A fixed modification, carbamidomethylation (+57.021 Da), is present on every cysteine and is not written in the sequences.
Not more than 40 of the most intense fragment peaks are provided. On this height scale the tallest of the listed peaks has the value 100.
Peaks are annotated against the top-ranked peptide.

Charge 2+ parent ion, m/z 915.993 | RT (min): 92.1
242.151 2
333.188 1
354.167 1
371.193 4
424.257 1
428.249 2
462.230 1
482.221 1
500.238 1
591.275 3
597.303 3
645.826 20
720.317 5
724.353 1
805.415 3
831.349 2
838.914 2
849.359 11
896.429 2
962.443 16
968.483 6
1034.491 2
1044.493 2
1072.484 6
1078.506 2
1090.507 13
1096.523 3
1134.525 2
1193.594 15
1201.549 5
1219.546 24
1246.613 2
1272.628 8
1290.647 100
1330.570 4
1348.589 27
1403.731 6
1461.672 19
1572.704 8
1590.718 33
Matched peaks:
mz,ion
805.42,y9
968.48,y10 +Y
1193.59,y12 +PQ
597.30,y12^2
1290.65,y13 +P
645.83,y13^2
1403.73,y14 +L
428.25,b5
1272.63,y13-H2O
Proposed sequence: LGVSALPPQYGTVSTGGAR, 90%
Molecular formula: C80H131N23O26
Matched intensity: 44%
Bond coverage: 5 of 18
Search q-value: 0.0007
Source protein: Apicoplast triosephosphate translocator APT1 (BN1205_073420, A0A0F7V2H9)
Residues: 7-25
Organism: Toxoplasma gondii
Stretches of unproven order: L1-A5, P8-Q9, G11-R19

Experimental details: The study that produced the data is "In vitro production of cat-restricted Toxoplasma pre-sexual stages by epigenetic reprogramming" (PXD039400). Species in the dataset: Homo sapiens and Toxoplasma gondii RH. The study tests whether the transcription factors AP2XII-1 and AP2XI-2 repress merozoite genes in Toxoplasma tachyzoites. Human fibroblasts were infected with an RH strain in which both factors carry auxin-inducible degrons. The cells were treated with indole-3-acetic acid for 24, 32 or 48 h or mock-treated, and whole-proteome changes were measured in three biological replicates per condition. Experimental condition: strain: RH AP2XII-1 mAID / AP2XI-2 mAID; material: infected human foreskin fibroblast cells; genotype: AP2XII-1 and AP2XI-2 conditional double knockdown (auxin-inducible degron); treatment: indole-3-acetic acid (AP2 depletion); time: 48 h; medium: DMEM with 10% fetal bovine serum. Digested with trypsin. Acquired on Q Exactive HF.